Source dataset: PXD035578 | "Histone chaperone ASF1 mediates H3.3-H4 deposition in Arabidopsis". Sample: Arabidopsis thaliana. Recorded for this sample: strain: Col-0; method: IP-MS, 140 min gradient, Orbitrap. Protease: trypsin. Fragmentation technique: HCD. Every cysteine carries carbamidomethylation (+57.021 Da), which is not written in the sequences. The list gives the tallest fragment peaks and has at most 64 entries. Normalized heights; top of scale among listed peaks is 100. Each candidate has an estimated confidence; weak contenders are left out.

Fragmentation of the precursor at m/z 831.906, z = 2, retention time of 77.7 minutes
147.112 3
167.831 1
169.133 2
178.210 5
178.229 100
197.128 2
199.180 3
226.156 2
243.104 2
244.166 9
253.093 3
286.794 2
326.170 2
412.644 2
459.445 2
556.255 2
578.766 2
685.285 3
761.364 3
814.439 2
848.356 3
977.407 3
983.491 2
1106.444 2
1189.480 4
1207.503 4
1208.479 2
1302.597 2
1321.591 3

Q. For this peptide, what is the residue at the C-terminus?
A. Lysine, K.

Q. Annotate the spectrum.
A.
ion	m/z
y1	147.112
y2	244.166
b2	253.093
b5	556.255
b6	685.285
b7	848.356
b8	977.407
b9	1106.444
b10	1207.503
y2-H2O	226.156
b10-H2O	1189.480

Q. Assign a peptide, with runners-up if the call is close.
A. HDGVFEYEETIVPK
Posterior probability: 0.99

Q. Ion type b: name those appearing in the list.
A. b2, b5, b6, b7, b8, b9 and b10.